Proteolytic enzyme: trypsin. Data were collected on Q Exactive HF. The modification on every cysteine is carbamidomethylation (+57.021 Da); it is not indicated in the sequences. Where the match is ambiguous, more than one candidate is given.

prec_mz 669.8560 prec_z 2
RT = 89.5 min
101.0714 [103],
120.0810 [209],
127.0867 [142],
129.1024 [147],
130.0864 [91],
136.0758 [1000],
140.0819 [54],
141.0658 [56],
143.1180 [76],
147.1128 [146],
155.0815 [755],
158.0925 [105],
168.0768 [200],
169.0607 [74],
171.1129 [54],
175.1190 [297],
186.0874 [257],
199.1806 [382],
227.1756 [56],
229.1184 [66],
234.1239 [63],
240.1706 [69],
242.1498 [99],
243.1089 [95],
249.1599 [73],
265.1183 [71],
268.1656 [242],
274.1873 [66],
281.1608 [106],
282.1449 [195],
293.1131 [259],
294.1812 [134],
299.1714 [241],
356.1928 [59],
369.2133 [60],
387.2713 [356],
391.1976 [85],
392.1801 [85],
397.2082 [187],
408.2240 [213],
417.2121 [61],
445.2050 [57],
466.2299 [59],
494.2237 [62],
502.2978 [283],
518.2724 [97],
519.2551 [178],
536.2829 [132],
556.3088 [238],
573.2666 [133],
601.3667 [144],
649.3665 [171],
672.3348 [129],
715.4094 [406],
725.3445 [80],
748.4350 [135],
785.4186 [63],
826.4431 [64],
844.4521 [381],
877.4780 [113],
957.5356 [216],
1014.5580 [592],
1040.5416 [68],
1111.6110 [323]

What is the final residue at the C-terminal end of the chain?
The residue is lysine (K).

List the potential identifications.
QGLYEVIQNFK - 0.99

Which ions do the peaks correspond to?
147.1128 [y1+]; 294.1812 [y2+]; 408.2240 [y3+]; 536.2829 [y4+]; 649.3665 [y5+]; 748.4350 [y6+]; 877.4780 [y7+]; 1040.5416 [y8+]; 186.0874 [b2+]; 299.1714 [b3+]; 129.1024 [y1-H2O+]; 130.0864 [y1-NH3+]; 391.1976 [y3-NH3+]; 518.2724 [y4-H2O+]; 519.2551 [y4-NH3+]; 168.0768 [b2-H2O+]; 169.0607 [b2-NH3+]; 281.1608 [b3-H2O+]; 282.1449 [b3-NH3+]; 445.2050 [b4-NH3+]; 573.2666 [b5-H2O+]; 672.3348 [b6-H2O+]; 785.4186 [b7-H2O+]; 101.0714 [a1+]; 158.0925 [a2+]; 356.1928 [internal IQN]; 392.1801 [internal YEV]; 120.0810 [imm F]; 136.0758 [imm Y]
Probably mixed in: LIPGLENVDIVR/2 at m/z 669.39, with 175.1190 [y1+]; 227.1756 [b2+]; 274.1873 [y2+]; 387.2713 [y3+]; 502.2978 [y4+]; 601.3667 [y5+]; 715.4094 [y6+]; 844.4521 [y7+]; 957.5356 [y8+]; 1014.5580 [y9+]; 1111.6110 [y10+]